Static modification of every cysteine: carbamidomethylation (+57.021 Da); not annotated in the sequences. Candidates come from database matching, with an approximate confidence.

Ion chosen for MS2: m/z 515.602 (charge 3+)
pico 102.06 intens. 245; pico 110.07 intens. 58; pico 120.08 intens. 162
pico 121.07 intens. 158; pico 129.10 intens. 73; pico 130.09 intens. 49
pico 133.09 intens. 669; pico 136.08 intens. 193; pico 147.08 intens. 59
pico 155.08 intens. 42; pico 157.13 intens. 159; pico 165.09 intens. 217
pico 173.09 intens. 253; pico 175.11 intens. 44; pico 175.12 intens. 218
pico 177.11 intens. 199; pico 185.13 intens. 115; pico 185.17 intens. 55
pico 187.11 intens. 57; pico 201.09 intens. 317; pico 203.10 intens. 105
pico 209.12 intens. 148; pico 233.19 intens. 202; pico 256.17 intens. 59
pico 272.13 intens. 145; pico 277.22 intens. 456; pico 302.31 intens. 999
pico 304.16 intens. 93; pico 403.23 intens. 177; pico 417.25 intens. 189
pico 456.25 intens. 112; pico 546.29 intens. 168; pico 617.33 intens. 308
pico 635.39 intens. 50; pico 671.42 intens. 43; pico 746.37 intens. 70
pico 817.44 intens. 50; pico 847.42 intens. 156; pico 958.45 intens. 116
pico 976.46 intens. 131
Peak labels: 175.12 = y1 +R, 304.16 = y2 +E, 417.25 = y3 +L, 546.29 = y4 +E, 617.33 = y5 +A, 746.37 = y6 +E, 847.42 = y7 +T, 976.46 = y8 +E, 201.09 = b2 +AE, 272.13 = b3 +A, 456.25 = b5 +LA, 958.45 = y8-H2O, 173.09 = a2, 256.17 = int ALA, 102.06 = immonium E
Peptide call: AEALAIETEAELER (high, 99%)
Modified residues: none; Formula: C65H109N17O26; Calculated monoisotopic mass: 1543.7730 Da; Matched intensity: 36%; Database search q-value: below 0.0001; Taxon: Bos taurus

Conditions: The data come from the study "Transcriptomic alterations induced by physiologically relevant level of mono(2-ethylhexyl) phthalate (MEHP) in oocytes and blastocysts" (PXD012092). Organism(s): Bos taurus. Conditions of this sample: material: in vitro matured oocytes (pool of 200). The proteins had been digested by trypsin. Which instrument? Q Exactive.